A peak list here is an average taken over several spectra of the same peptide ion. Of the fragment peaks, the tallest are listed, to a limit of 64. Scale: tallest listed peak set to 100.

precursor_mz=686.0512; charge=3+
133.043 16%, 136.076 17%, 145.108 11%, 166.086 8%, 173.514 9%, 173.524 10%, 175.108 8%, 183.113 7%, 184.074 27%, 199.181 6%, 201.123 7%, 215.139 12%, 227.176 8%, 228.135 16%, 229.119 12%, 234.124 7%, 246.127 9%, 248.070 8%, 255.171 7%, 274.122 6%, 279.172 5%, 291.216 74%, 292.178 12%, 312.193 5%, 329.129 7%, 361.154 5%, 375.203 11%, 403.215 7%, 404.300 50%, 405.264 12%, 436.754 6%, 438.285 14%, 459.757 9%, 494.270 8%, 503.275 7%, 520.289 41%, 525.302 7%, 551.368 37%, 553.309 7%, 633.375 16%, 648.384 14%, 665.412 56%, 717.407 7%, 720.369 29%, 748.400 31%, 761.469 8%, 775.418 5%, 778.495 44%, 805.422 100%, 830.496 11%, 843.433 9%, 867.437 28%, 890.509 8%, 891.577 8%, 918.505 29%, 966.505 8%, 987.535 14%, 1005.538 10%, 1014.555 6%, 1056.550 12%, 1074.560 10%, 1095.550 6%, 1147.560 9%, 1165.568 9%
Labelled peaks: y1 +K[iTRAQ4plex] at 291.216, y2 +L at 404.300, y3 +F at 551.368, y4 +N at 665.412, y5 +L at 778.495, y6 +I at 891.577, b1 +[iTRAQ4plex]-F at 292.178, b2 +I at 405.264, b3 +D at 520.289, b4 +L at 633.375, b5 +D at 748.400, b6 +G at 805.422, b7 +L at 918.505, b8 +S at 1005.538, b9 +C[Carbamidomethyl] at 1165.568, y4-17 at 648.384, y5-17 at 761.469, b8-18 at 987.535, b9-18 at 1147.560, a7 at 890.509, int. LS-18 at 183.113, int. IL-28 at 199.181, int. LS at 201.123, int. IL at 227.176, int. LN at 228.135, int. ID at 229.119, int. C[Carbamidomethyl]I-28 at 246.127, int. SC[Carbamidomethyl] at 248.070, int. C[Carbamidomethyl]I at 274.122, int. LSC[Carbamidomethyl] at 361.154, int. LNF at 375.203, imm(C(cam)) at 133.043, tag ion at 145.108
Assignment: [iTRAQ4plex]-FIDLDGLSC[Carbamidomethyl]ILNFLK[iTRAQ4plex], 99%
Molecular formula: C90[13C]6H154N20[15N]2O25S
Calculated mass: 2055.1318 Da
Intensity explained: 69%
Backbone bonds with an ion: 14 of 14
Stretches of unproven order: none

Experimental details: The sample was taken from Plasmodium falciparum. Peptide fragmentation: HCD.